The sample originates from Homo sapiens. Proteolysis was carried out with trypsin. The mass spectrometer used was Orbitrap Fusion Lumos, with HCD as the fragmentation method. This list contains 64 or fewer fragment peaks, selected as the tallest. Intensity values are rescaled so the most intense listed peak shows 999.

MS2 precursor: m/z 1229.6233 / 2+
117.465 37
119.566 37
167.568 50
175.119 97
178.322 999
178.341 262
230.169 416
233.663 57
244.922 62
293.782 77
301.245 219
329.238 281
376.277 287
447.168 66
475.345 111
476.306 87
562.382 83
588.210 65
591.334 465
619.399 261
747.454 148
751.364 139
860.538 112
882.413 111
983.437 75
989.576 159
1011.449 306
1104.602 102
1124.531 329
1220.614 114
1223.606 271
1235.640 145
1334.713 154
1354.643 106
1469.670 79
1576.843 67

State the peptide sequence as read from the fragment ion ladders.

The 2+ precursor ion, m/z 1229.6233, has neutral mass 2457.232 Da.

Here is the y series, read from the C-terminus and starting from water plus a proton (19.018):
y1 376.277: +357.259 = K(+229.16)
y2 475.345: +99.068 = V
y3 562.382: +87.037 = S
y4 619.399: +57.017 = G
y5 747.454: +128.055 = Q
y6 860.538: +113.084 = L/I
y7 989.576: +129.038 = E
y8 1104.602: +115.026 = D
y9 1235.640: +131.038 = M
y10 1334.713: +99.073 = V
y12 1576.843: +242.130 = a mass that would fit E + L/I
MH+ - last y ion: 881.40 = a stretch that the mass alone does not identify

Stepping through the b ions from the N-terminus, beginning from a proton (1.007):
b1 329.238: +328.231 = V with the terminal +229.16
b2 476.306: +147.068 = F
b3 591.334: +115.028 = D
b4 751.364: +160.030 = C(+57.02)
b5 882.413: +131.049 = M
b6 1011.449: +129.036 = E
b7 1124.531: +113.082 = L/I
b8 1223.606: +99.075 = V
b9 1354.643: +131.037 = M
b10 1469.670: +115.027 = D

Assigned peptide (tmt)-VFDC(cam)MELVMDELQGSVK(tmt), theoretical mass 2457.236 Da. The masses do not tell L from I, so that choice is not read from the ladders.

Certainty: 0.99
Peak labels: 230.169 tag ion, 301.245 a1+, 329.238 b1+, 376.277 y1+, 475.345 y2+, 476.306 b2+, 562.382 y3+, 591.334 b3+, 619.399 y4+, 747.454 y5+, 751.364 b4+, 860.538 y6+, 882.413 b5+, 989.576 y7+, 1011.449 b6+, 1104.602 y8+, 1124.531 b7+, 1220.614 p-H2O++, 1223.606 b8+, 1235.640 y9+, 1334.713 y10+, 1354.643 b9+, 1469.670 b10+, 1576.843 y12+